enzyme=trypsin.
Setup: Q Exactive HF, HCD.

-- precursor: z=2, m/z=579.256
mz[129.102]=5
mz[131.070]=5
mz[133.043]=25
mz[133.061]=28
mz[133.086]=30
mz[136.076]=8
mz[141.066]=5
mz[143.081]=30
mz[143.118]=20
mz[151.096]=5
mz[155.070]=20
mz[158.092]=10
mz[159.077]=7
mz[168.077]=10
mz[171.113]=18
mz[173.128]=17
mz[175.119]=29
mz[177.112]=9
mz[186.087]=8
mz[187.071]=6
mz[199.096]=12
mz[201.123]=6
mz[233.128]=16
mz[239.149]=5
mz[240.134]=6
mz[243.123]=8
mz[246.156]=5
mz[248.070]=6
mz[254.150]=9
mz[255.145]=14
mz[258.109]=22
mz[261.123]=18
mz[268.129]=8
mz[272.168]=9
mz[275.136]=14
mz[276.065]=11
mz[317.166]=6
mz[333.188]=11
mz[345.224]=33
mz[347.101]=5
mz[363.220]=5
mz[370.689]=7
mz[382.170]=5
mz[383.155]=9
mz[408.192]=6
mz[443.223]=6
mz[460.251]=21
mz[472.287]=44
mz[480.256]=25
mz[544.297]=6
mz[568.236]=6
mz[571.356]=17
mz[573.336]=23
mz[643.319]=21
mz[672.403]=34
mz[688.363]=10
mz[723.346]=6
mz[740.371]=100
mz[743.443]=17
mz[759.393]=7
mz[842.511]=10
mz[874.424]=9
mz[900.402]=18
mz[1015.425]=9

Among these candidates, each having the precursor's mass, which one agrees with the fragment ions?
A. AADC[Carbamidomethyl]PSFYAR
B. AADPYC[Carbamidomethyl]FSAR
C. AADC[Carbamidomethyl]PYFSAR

Best fit: C
Matched fragment ions of the b and y series: 9 for A, 8 for B and 11 for C.

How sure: confident
Ion assignments:
ion	m/z
imm C(cam)	133.043
imm Y	136.076
b2	143.081
y1-NH3	158.092
y1	175.119
y2	246.156
b3	258.109
y3	333.188
internal-ADC[Carbamidomethyl]	347.101
y6(2+)	370.689
internal-PYF	408.192
y4	480.256
y5	643.319
y6-NH3	723.346
y6	740.371
y7	900.402
y8	1015.425